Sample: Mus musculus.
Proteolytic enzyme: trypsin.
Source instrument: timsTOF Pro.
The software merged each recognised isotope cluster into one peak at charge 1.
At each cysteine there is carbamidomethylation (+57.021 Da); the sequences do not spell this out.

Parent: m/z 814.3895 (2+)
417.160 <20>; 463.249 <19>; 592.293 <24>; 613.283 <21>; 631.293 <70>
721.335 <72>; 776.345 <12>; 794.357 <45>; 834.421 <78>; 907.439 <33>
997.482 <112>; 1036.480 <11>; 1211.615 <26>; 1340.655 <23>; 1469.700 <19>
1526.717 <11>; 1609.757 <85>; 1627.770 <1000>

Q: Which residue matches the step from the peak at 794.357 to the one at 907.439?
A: A gap of 113.082 fits leucine or isoleucine (L/I), residue mass 113.084.

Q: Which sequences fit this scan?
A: TGEEK[hydroxyisobutyryl]YIEESAASK
Certainty: 0.90
Lower-ranked matches: none in contention

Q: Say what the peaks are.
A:
m/z 417.160: b4
m/z 463.249: y5
m/z 592.293: y6
m/z 613.283: b5-H2O
m/z 631.293: b5
m/z 721.335: y7
m/z 776.345: b6-H2O
m/z 794.357: b6
m/z 834.421: y8
m/z 907.439: b7
m/z 997.482: y9
m/z 1036.480: b8
m/z 1211.615: y10
m/z 1340.655: y11
m/z 1469.700: y12
m/z 1526.717: y13
m/z 1627.770: prec

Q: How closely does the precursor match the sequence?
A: By calculation the m/z is 814.3885, which means an error of +1.2 ppm.

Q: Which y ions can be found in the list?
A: y5, y6, y7, y8, y9, y10, y11, y12 and y13.

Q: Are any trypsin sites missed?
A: There are none.

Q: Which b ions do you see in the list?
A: b4, b5, b6, b7 and b8.